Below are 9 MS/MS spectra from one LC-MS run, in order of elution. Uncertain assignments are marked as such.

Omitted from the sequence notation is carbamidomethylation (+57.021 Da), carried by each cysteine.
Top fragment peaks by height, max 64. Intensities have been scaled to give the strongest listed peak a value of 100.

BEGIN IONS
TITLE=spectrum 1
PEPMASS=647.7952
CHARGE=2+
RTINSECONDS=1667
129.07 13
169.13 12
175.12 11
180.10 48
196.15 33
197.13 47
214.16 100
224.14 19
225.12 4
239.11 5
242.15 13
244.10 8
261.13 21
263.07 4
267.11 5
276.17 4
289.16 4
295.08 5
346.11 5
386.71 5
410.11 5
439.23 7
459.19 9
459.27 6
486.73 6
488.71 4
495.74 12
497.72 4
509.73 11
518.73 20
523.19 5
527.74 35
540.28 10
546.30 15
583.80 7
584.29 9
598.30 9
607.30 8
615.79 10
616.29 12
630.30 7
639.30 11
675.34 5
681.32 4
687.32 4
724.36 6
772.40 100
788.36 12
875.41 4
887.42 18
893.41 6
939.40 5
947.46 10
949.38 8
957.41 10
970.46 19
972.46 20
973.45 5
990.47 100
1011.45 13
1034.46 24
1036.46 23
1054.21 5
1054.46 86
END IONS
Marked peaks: y1+ +R = 175.12; y2+ +N = 289.16; y4+ +GL = 459.27; y5+ +S = 546.30; y6+ +E = 675.34; y7+ +P = 772.40; y7++ = 386.71; y8+ +D = 887.42; y9+ +M[Oxidation] = 1034.46; b2+ +LM[Oxidation] = 261.13; b4+ +M[Oxidation]D = 523.19; y9-CH4SO+ = 970.46; b2-CH4SO+ = 197.13; b4-CH4SO+ = 459.19; p-CH4SO++ = 615.79
Interpretation: LM[Oxidation]M[Oxidation]DPESGLNR
ID confidence: 0.99
Not ruled out: none in contention
PTMs: oxidation on M2 and oxidation on M3
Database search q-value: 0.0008
Precursor neutral mass: 1293.576 Da

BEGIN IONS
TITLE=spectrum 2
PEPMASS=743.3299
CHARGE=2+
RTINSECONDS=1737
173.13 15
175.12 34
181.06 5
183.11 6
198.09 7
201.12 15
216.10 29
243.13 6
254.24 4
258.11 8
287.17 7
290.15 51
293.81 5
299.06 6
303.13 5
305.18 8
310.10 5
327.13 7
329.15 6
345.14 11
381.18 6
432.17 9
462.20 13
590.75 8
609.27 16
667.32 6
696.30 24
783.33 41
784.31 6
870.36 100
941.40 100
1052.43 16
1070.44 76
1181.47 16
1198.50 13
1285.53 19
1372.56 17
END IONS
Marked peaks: y1+ +R = 175.12; y2+ +D = 290.15; y4+ +GD = 462.20; y5+ +F = 609.27; y6+ +S = 696.30; y7+ +S = 783.33; y8+ +S = 870.36; y9+ +A = 941.40; y10+ +E = 1070.44; y11+ +Q = 1198.50; y12+ +S = 1285.53; y13+ +S = 1372.56; b2+ +LS = 201.12; y10-H2O+ = 1052.43; y11-NH3+ = 1181.47; y11-H2O++ = 590.75; b2-H2O+ = 183.11; a2+ = 173.13; int SQ-H2O = 198.09; int SQ = 216.10; int QE = 258.11; int SSQ = 303.13; int QEA = 329.15; int SQE = 345.14; int SSQE = 432.17
Interpretation: LSSQEASSSFGDDR
ID confidence: 0.99
Not ruled out: none in contention
PTMs: none
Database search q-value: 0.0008
Precursor neutral mass: 1484.645 Da

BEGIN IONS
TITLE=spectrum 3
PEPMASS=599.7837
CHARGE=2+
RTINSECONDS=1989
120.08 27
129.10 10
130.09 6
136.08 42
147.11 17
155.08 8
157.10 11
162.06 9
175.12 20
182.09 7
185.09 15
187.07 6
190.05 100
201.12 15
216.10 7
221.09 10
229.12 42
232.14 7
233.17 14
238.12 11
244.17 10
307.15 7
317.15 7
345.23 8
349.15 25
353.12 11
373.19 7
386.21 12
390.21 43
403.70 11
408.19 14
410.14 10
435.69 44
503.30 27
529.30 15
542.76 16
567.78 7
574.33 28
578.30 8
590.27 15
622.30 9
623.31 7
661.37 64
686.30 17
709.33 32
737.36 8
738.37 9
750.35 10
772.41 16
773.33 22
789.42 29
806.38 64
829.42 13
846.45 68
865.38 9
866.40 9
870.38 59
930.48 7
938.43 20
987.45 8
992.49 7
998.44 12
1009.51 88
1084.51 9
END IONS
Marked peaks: y1+ +R = 175.12; y3+ +SQ = 390.21; y4+ +L = 503.30; y5+ +A = 574.33; y6+ +S = 661.37; y7+ +Q = 789.42; y8+ +G = 846.45; y9+ +Y = 1009.51; b1+ +[Acetyl]-M[Oxidation] = 190.05; b2+ +Y = 353.12; b3+ +G = 410.14; y3-NH3+ = 373.19; y7-H2O++ = 386.21; y8-NH3+ = 829.42; y9-NH3+ = 992.49; a1+ = 162.06; p-CH4SO++ = 567.78; int LS = 201.12; int QS = 216.10; int YG = 221.09; int YGQ = 349.15; imm(Y) = 136.08
Interpretation: [Acetyl]-M[Oxidation]YGQSALSQR
ID confidence: 0.99
Not ruled out: none in contention
PTMs: acetylation on the N-terminus and oxidation on M1
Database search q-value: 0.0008
Precursor neutral mass: 1197.553 Da

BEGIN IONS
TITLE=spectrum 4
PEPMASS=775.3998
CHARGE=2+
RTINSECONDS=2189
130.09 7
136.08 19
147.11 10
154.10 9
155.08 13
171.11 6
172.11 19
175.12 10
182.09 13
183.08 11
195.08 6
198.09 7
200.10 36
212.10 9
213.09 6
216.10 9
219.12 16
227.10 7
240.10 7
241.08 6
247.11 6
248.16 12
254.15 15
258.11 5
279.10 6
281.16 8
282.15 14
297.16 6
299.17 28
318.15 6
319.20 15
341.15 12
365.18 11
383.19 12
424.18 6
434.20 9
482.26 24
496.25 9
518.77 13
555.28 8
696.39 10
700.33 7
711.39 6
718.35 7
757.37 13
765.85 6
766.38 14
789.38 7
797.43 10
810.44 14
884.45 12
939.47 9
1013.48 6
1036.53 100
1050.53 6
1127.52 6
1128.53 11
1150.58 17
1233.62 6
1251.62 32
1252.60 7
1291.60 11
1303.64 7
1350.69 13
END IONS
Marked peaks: y1+ +K = 147.11; y2+ +T = 248.16; y3+ +A = 319.20; y4+ +Y = 482.26; y6+ +TL = 696.39; y7+ +N = 810.44; y8+ +E = 939.47; y9+ +P = 1036.53; y9++ = 518.77; y10+ +N = 1150.58; y11+ +T = 1251.62; y12+ +V = 1350.69; b2+ +QA = 200.10; b3+ +V = 299.17; y1-NH3+ = 130.09; y11-H2O+ = 1233.62; b2-H2O+ = 182.09; b2-NH3+ = 183.08; b3-H2O+ = 281.16; b3-NH3+ = 282.15; b4-NH3+ = 383.19; b5-H2O+ = 496.25; b10-H2O+ = 1050.53; a2+ = 172.11; int AV = 171.11; int TN-H2O = 198.09; int NP = 212.10; int TN = 216.10; int PE = 227.10; int NPE = 341.15; int PENTL = 555.28; int PENTLY = 718.35; imm(Y) = 136.08
Interpretation: QAVTNPENTLYATK
ID confidence: 0.99
Not ruled out: none in contention
PTMs: none
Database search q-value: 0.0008
Precursor neutral mass: 1548.785 Da

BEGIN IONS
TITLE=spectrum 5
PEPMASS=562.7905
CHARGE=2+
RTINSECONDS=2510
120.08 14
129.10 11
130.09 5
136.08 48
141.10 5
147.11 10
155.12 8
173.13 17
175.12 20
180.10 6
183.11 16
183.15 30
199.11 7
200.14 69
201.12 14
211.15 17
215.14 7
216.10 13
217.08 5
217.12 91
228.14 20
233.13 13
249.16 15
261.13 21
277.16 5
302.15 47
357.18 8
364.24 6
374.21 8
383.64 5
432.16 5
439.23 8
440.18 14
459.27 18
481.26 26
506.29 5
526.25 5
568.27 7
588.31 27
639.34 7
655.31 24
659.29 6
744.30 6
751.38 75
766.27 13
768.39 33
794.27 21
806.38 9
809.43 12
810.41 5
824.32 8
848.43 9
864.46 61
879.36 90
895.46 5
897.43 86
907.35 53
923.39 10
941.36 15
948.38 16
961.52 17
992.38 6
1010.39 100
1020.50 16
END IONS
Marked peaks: y1+ +R = 175.12; y4+ +AVN = 459.27; y5+ +E = 588.31; y6+ +Y = 751.38; y7+ +L = 864.46; y8+ +P = 961.52; y8++ = 481.26; b2+ +YP = 261.13; b3+ +L = 374.21; a2+ = 233.13; imm(Y) = 136.08
Interpretation: YPLYEAVNR
ID confidence: 0.99
Not ruled out: none in contention
PTMs: none
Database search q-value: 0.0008
Precursor neutral mass: 1123.566 Da

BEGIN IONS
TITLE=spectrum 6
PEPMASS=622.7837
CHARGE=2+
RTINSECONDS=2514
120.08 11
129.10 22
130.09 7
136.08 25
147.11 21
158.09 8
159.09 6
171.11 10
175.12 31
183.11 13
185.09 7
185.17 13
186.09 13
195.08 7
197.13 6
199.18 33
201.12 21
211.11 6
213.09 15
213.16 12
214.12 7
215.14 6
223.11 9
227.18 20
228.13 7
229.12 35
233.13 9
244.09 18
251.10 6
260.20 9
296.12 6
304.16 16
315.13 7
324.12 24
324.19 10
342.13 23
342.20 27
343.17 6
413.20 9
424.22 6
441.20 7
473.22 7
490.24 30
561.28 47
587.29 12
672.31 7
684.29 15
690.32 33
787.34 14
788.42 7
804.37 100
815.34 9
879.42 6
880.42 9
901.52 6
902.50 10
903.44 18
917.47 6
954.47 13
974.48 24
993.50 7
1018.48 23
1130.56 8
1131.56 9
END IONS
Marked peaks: y1+ +R = 175.12; y2+ +E = 304.16; y3+ +W = 490.24; y4+ +A = 561.28; y5+ +E = 690.32; y6+ +N = 804.37; y7+ +V = 903.44; b2+ +[Gln->pyro-Glu]-QT = 213.09; b3+ +E = 342.13; b4+ +V = 441.20; b6+ +NE = 684.29; y1-NH3+ = 158.09; y3-NH3+ = 473.22; y5-H2O+ = 672.31; y6-NH3+ = 787.34; b2-H2O+ = 195.08; b3-H2O+ = 324.12; a2+ = 185.09; a4+ = 413.20; int EV-CO = 201.12; int EV-H2O = 211.11; int VN = 214.12; int EV = 229.12; int NE = 244.09; int NEA = 315.13; imm(W) = 159.09
Interpretation: [Gln->pyro-Glu]-QTEVNEAWER
ID confidence: 0.99
Not ruled out: none in contention
PTMs: cyclisation to pyroglutamate on the N-terminus
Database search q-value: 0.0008
Precursor neutral mass: 1243.553 Da

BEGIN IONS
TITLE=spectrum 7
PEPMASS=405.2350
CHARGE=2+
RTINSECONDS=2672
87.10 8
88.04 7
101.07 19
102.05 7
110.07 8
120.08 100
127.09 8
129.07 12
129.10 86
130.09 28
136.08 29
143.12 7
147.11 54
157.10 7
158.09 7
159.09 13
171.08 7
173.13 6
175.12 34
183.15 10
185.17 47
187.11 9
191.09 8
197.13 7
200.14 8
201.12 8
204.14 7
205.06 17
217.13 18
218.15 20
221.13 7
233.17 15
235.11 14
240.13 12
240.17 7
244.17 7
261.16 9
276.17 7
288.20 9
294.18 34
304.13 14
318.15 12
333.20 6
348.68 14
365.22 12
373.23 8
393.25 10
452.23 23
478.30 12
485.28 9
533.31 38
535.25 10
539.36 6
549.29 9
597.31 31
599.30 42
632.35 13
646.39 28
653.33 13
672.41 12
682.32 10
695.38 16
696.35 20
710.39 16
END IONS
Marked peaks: -
Interpretation: none found
Precursor neutral mass: 808.455 Da

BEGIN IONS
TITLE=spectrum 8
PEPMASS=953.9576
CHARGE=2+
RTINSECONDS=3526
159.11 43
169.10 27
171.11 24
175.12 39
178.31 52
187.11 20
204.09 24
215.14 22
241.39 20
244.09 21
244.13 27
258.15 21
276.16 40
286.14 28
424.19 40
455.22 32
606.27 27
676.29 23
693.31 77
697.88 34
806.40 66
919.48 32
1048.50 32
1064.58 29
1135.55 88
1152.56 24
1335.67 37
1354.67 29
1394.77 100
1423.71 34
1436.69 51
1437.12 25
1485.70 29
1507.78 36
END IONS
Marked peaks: -
Interpretation: none found
Precursor neutral mass: 1905.901 Da

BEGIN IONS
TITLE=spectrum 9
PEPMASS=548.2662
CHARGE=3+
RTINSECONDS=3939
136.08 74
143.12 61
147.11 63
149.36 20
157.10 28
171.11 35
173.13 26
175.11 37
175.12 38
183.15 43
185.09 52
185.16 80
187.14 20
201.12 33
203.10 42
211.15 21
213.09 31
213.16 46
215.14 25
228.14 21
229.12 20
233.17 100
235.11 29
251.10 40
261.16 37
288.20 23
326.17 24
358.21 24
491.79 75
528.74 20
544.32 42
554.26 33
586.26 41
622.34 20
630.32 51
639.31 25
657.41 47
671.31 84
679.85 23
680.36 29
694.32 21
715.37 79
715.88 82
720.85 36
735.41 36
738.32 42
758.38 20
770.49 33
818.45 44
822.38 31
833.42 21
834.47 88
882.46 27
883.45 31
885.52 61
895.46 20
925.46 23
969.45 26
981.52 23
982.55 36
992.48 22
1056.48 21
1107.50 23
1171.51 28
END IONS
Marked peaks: -
Interpretation: unassigned
Precursor neutral mass: 1641.777 Da

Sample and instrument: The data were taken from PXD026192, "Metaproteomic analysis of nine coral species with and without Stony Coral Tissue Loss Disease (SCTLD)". Sample conditions: organism: Colpophyllia natans; material: coral nubbin (tissue with skeleton). Proteins were proteolysed with trypsin. Which instrument? Orbitrap Fusion Lumos.